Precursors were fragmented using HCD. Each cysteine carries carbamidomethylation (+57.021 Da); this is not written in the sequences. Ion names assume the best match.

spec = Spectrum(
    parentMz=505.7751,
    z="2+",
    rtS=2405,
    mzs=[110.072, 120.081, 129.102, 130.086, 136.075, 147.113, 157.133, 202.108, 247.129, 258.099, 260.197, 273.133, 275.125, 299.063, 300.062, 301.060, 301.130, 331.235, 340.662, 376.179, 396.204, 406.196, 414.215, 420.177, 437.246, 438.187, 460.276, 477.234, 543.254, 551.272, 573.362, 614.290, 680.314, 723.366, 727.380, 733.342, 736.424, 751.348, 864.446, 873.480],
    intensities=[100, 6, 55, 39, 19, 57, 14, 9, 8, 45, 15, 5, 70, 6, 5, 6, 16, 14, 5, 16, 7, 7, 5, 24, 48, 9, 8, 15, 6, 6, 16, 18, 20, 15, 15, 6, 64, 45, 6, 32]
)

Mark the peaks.
110.072 = immonium H | 129.102 = y1-H2O | 130.086 = y1-NH3 | 136.075 = immonium Y | 147.113 = y1 | 247.129 = a2 | 260.197 = y2 | 273.133 = int HY-CO | 275.125 = b2 | 301.130 = int HY | 331.235 = y3 | 340.662 = b5++ | 376.179 = b6++ | 406.196 = int YLE | 414.215 = int HYL | 420.177 = b3-H2O | 437.246 = y7++ | 438.187 = b3 | 460.276 = y4 | 477.234 = int YLEA | 543.254 = int HYLE | 551.272 = b4 | 573.362 = y5 | 680.314 = b5 | 733.342 = b6-H2O | 736.424 = y6 | 751.348 = b6 | 873.480 = y7

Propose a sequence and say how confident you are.
* HHYLEALK (99%)

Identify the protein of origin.
Interferon-induced protein with tetratricopeptide repeats 5 (IFIT5, Q13325), residues 398 to 405.

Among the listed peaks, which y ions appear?
y1, y2, y3, y4, y5, y6 and y7.